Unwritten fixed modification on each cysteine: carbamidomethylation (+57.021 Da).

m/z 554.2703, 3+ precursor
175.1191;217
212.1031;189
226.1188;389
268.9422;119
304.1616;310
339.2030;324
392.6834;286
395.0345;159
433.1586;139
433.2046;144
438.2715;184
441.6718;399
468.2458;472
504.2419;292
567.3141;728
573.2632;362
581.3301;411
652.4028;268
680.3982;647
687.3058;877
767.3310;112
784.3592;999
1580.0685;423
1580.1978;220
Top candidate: VPQLEIVPNS(ph)AEER
Match confidence: firm
Modified residues: phosphorylation on S10 | Molecular formula: C68H114N19O27P | Monoisotopic mass: 1659.7869 Da | Precursor error: +1.3 ppm | Cleavages seen: 8 of 13 | Protein: Alpha-S1-casein (CSN1S1, P02662) | Precursor neutral mass: 1659.789 Da | Residues whose order the peaks leave open: V1-L4, P8-S10
Fragment ions: 175.1191 [y1] | 304.1616 [y2] | 433.2046 [y3] | 504.2419 [y4] | 441.6718 [y7++] | 438.2715 [b4] | 567.3141 [b5] | 680.3982 [b6] | 573.2632 [y5-H3PO4] | 687.3058 [y6-H3PO4] | 784.3592 [y7-H3PO4] | 392.6834 [y7-H3PO4++] | 433.1586 [y7-NH3++] | 652.4028 [a6] | 212.1031 [int PN] | 226.1188 [int PQ] | 339.2030 [int PQL] | 468.2458 [int PQLE] | 581.3301 [int PQLEI]

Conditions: Material from Homo sapiens was analysed. The sample: strain: U2OS; material: cells; genotype: stable HA-RelA expression; treatment: etoposide; dose: 50 µM; time: 120 min; medium: DMEM with 10% FBS; extract: anti-HA RelA immunoprecipitation, TiO2 phosphopeptide enrichment. The proteins had been digested by trypsin. Instrument used: Q Exactive HF. Fragmentation used: HCD.